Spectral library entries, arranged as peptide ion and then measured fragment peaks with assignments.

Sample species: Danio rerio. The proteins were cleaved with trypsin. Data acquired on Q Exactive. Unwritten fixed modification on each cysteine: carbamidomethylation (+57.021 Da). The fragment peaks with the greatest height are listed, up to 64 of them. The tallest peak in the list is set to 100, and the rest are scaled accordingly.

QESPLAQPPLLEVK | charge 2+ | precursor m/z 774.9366
795.496 (100) y7
129.102 (20) y1-H2O
994.596 (17) y9
258.108 (17) b2
1204.737 (17) y11
906.532 (16) y8-NH3
183.149 (16) internal PL-CO
136.076 (15)
550.323 (15) internal PPLLE
147.113 (13) y1
345.140 (12) b3
240.097 (12) b2-H2O
649.391 (12) internal PPLLEV
327.130 (11) b3-H2O
120.081 (11)
736.360 (11) b7-H2O
211.144 (10) internal PL
241.081 (10) b2-NH3
425.167 (9) b4-NH3
199.181 (9) internal LL-CO
215.139 (9) internal LE-CO
230.114 (8) a2
538.249 (8) b5-NH3
765.933 (8) p-H2O++
410.240 (8) internal PLAQ
110.072 (7)
197.129 (7)
185.165 (7)
510.259 (6)
407.154 (6)
246.180 (6) y2
328.113 (6) b3-NH3
698.459 (6)
201.123 (6) internal EV-CO
213.160 (6)
609.290 (6) b6-NH3
667.402 (6)
777.476 (6)
212.103 (6)
213.087 (6)
227.175 (5) internal LL
169.134 (5)
282.181 (5) internal PLA
130.086 (5) y1-NH3
1291.764 (5) y12
421.281 (5) internal PPLL
175.119 (5)
199.071 (5)
298.177 (5) internal SPL
229.119 (5) internal EV
243.134 (5) internal LE
905.545 (4) y8-H2O
195.077 (4)
227.102 (4)
129.066 (4)
375.223 (4) y3
959.558 (4)
469.277 (4)
369.213 (4) internal SPLA
608.304 (4) b6-H2O
537.266 (4) b5-H2O
313.186 (4) internal LAQ
923.552 (4) y8
185.092 (4) internal SP
Match confidence: 99%